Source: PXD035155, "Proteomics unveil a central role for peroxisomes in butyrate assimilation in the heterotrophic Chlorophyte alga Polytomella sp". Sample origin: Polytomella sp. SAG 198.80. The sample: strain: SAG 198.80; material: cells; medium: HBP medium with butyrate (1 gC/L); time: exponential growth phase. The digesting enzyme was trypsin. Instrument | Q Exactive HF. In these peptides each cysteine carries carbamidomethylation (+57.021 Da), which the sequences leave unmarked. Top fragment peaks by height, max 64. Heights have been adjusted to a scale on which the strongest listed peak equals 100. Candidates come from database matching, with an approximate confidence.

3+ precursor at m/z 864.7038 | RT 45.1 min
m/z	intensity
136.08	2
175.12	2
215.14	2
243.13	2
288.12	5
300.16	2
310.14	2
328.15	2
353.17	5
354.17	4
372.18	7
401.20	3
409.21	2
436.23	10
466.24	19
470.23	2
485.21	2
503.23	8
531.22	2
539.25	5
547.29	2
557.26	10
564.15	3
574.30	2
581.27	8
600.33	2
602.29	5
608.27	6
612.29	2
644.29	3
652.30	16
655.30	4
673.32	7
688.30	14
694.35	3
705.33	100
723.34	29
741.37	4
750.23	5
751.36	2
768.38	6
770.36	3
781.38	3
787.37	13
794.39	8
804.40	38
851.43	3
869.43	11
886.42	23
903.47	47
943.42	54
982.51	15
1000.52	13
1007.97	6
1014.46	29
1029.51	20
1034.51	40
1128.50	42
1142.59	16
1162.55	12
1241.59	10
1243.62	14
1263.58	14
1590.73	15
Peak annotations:
ion	m/z
y(1)	175.12
y(4)	466.24
y(5)	581.27
y(6)	652.30
y(7)	723.34
y(9)	943.42
y(10)	1014.46
y(11)	1128.50
y(12)	1241.59
b(2)	243.13
b(3)	372.18
b(5)	602.29
y(7)-H2O	705.33
y(7)-H2O^2	353.17
y(12)-H2O^2	612.29
b(3)-H2O	354.17
b(4)-H2O	485.21
b(6)-H2O	770.36
a(2)	215.14
CCNE internal	564.15
imm. Y	136.08
Likeliest peptide: ELEMVWCCNELNAGYAADGYAR - almost certain, 99%
Calculated monoisotopic mass: 2591.0879 Da
Error: +0.6 ppm
Matched intensity: 45%
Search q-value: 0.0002
Neutral mass: 2591.090 Da
Order not shown by the fragments: E1-L2, M4-V5, W6-E10, G14-Y15, G19-A21